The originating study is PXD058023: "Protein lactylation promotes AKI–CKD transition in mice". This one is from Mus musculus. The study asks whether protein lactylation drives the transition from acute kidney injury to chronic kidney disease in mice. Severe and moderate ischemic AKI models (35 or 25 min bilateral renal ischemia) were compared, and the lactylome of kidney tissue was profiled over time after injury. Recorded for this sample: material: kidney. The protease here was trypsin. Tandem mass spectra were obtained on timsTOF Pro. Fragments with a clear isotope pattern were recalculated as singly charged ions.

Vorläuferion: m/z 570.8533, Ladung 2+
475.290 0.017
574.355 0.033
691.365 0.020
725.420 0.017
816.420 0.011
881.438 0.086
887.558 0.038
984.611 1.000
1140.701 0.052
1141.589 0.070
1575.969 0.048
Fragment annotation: y4 at 475.290, y5 at 574.355, y7 at 887.558, y8 at 984.611, prec at 1140.701, int PVK[+86.0368]VTN at 725.420
What it could be:
1. GVPVK[+86.0368]VTNIK | low, 40%
Measured neutral mass: 1139.692 Da